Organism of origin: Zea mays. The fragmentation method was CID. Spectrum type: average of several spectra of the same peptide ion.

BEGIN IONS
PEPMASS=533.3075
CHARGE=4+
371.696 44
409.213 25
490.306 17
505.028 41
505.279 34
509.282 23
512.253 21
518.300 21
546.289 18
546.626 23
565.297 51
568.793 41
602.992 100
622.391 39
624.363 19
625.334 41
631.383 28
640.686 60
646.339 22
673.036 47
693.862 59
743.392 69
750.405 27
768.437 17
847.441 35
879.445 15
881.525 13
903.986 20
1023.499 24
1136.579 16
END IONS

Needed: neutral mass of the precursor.
By the relation M = (m/z − 1.00728) × 4, M is 2129.201 Da.

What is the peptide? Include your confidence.
LPIIGHLHLIGSHPHVSFR (secure)

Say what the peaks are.
602.992 → y(16)(3+)
640.686 → y(17)(3+)
693.862 → y(12)(2+)
565.297 → y(15)(3+)
673.036 → y(18)(3+)
371.696 → y(6)(2+)
625.334 → y(11)(2+)
568.793 → y(10)(2+)
505.028 → y(18)(4+)
847.441 → y(15)(2+)
505.279 → y(18)(4+) isotope
631.383 → b(6)
750.405 → y(13)(2+)
409.213 → y(3)
1023.499 → y(9)
546.626 → y(14)(3+) isotope
518.300 → int. PIIGH
512.253 → y(9)(2+)
903.986 → y(16)(2+)
546.289 → y(14)(3+)
1136.579 → y(10)
879.445 → y(7)
881.525 → b(8)